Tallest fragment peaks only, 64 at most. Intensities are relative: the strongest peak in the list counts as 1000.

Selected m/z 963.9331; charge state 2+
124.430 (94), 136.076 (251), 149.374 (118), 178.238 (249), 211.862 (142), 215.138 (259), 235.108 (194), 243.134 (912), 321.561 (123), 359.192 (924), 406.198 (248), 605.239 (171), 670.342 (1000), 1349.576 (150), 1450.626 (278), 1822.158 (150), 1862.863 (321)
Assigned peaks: 670.342 y6, 359.192 y3, 243.134 b2, 1450.626 y13, 215.138 a2, 136.076 imm Y, 406.198 b3, 235.108 int. YA, 1349.576 y12
What it could be: {"IEYATDTSNFDPVDPDK": "good"}
PTMs: none; Elemental formula: C84H123N19O33; Matched intensity: 76%; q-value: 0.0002; Protein match: non-specific serine/threonine protein kinase (LOC113496857, A0A7E5VUK2); Location: 957-973; Protein's organism: Trichoplusia ni

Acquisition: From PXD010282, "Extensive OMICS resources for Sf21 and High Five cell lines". Species in the dataset: Spodoptera frugiperda and Trichoplusia ni. Experimental condition: strain: High Five; material: cells; extract: tryptic peptides, high pH reversed-phase prefractionated; method: MaxQuant Andromeda peak list, HCD FTMS. The digestion used trypsin. Note that fragments of known charge are reported as if singly charged.